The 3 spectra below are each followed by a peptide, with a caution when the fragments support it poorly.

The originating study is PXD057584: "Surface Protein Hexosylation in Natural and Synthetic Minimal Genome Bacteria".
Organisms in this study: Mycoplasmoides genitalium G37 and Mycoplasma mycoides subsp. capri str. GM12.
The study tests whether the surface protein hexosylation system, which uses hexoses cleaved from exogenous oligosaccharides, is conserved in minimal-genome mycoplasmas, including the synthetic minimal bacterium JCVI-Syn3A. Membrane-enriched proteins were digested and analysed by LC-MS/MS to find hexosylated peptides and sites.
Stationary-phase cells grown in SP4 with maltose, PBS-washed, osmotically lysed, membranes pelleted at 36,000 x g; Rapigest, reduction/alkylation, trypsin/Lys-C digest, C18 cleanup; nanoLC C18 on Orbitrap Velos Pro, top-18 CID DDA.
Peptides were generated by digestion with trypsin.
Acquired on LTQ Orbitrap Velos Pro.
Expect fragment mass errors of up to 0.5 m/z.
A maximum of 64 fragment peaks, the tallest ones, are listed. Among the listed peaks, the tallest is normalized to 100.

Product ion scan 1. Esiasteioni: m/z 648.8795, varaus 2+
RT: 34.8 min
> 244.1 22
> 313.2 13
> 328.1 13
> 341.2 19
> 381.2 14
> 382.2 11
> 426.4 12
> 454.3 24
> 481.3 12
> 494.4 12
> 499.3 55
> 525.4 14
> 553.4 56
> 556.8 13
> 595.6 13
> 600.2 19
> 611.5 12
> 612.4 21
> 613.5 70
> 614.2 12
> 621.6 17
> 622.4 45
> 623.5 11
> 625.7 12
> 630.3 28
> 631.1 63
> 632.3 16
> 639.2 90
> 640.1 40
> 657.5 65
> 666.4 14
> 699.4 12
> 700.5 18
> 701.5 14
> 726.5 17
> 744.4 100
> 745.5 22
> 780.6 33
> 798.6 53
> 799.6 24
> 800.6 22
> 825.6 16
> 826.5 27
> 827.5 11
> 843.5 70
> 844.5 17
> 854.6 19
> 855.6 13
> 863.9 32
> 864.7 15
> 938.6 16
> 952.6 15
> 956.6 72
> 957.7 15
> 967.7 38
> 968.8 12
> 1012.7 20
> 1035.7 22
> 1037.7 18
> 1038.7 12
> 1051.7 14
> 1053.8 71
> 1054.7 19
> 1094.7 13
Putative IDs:
* ALGVLVSGTPGTPK, probability 0.99
Mods: none
Precursor error: -0.4 ppm
Observed mass: 1295.744 Da
Peaks accounted for:
244.1: y2
313.2: a4
341.2: b4
426.4: a5
454.3: b5
481.3: y5-H2O
499.3: y5
525.4: a6
553.4: b6
600.2: y6
613.5: y13 2+
622.4: b7-H2O
623.5: b7-H2O iso1
657.5: y7
744.4: y8
745.5: y8 iso1
780.6: b9-H2O
798.6: b9
799.6: b9 iso1
843.5: y9
844.5: y9 iso1
952.6: b11
956.6: y10
957.7: y10 iso1
1035.7: b12-H2O
1053.8: b12
1054.7: b12 iso1
1094.7: y12-H2O

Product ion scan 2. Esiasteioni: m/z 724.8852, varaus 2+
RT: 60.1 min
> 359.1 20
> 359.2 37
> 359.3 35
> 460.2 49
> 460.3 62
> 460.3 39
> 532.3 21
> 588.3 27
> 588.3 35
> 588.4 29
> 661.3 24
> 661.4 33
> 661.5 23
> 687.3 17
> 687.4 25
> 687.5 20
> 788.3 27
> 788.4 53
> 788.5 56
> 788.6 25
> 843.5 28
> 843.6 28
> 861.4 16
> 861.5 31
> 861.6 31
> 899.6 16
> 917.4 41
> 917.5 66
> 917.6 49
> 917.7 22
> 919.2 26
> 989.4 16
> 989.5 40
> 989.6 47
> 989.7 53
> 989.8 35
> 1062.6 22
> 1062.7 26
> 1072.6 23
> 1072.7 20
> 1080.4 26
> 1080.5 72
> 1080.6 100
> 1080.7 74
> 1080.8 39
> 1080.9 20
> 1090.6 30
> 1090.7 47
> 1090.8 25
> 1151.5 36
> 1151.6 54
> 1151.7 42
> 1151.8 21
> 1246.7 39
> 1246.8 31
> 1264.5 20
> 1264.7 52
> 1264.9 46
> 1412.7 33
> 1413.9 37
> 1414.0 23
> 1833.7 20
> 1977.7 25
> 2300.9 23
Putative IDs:
* IAIAYETVQTPDK, probability 0.99
Mods: none
Precursor error: -0.0 ppm
Observed mass: 1447.756 Da
Peaks accounted for:
359.2: y3
460.3: y4
532.3: b5
588.3: y5
661.4: b6
687.4: y6
788.5: y7
843.5: b8-H2O
861.5: b8
899.6: y8-H2O
917.5: y8
989.7: b9
1062.6: y9-H2O or a10
1072.6: b10-H2O
1080.6: y9
1090.7: b10
1151.6: y10
1264.7: y11

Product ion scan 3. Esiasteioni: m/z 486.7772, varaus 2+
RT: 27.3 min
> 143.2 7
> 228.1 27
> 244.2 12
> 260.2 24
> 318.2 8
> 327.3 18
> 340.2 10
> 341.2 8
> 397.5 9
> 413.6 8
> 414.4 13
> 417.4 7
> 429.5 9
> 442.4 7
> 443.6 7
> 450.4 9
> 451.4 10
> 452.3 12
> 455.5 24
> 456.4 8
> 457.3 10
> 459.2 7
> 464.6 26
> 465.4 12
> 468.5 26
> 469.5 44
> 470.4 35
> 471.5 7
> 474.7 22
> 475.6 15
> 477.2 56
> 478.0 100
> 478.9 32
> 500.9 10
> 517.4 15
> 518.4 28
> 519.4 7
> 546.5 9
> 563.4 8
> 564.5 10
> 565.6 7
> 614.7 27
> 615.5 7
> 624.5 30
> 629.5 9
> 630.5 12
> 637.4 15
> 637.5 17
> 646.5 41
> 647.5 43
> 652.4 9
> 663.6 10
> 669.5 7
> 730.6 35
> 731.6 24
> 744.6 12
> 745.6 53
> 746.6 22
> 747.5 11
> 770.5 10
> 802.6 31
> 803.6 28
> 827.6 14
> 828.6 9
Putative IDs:
* [+57.0215]-LGVQTVNGK, probability 0.80
Observed mass: 971.540 Da
Peaks accounted for:
143.2: a1
228.1: b2
318.2: y3
327.3: b3
417.4: y4
455.5: b4
456.4: b4 iso1
478.0: parent-H2O 2+
518.4: y5
519.4: y5 iso1
629.5: y6-NH3
637.5: b6-H2O
646.5: y6
745.6: y7
746.6: y7 iso1
802.6: y8